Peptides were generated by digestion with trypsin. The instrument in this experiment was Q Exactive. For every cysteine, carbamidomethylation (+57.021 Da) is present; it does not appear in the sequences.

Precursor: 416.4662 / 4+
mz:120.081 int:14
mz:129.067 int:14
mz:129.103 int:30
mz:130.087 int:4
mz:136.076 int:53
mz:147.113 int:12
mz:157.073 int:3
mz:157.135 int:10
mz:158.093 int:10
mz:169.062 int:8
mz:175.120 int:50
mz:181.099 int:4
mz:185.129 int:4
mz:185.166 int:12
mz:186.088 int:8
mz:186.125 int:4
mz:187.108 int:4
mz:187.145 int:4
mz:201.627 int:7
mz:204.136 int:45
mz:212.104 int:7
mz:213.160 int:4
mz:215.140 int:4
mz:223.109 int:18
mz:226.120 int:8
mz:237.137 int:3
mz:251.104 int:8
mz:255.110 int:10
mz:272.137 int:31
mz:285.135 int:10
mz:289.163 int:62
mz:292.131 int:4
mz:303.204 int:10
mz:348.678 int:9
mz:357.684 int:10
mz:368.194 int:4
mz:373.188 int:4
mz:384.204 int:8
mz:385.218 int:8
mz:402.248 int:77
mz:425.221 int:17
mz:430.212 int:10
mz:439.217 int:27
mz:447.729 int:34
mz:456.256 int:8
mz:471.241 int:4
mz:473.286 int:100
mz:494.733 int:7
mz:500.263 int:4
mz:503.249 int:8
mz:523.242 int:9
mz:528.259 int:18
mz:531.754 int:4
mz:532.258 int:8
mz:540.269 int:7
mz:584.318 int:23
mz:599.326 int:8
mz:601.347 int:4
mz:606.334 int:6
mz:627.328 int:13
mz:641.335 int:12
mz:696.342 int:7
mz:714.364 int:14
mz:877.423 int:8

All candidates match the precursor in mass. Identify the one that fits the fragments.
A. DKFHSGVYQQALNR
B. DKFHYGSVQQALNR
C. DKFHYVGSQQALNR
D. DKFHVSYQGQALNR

D
b and y ions matched in the spectrum: 8 for A, 8 for B, 8 for C and 14 for D.

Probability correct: 99%
Annotation: 175.120 -> y1; 289.163 -> y2; 402.248 -> y3; 201.627 -> y3++; 473.286 -> y4; 601.347 -> y5; 528.259 -> b4; 627.328 -> b5; 714.364 -> b6; 357.684 -> b6++; 877.423 -> b7; 439.217 -> b7++; 503.249 -> b8++; 531.754 -> b9++; 158.093 -> y1-NH3; 272.137 -> y2-NH3; 385.218 -> y3-NH3; 456.256 -> y4-NH3; 584.318 -> y5-NH3; 641.335 -> y6-NH3; 226.120 -> b2-H2O; 373.188 -> b3-H2O; 696.342 -> b6-H2O; 348.678 -> b6-H2O++; 430.212 -> b7-H2O++; 494.733 -> b8-NH3++; 523.242 -> b9-NH3++; 500.263 -> a4; 157.135 -> internal-AL-CO; 185.129 -> internal-AL; 186.088 -> internal-QG; 187.108 -> internal-VS; 223.109 -> internal-SY-CO; 237.137 -> internal-HV; 251.104 -> internal-SY; 285.135 -> internal-FH; 292.131 -> internal-YQ; 384.204 -> internal-FHV; 471.241 -> internal-FHVS; 120.081 -> immonium F; 136.076 -> immonium Y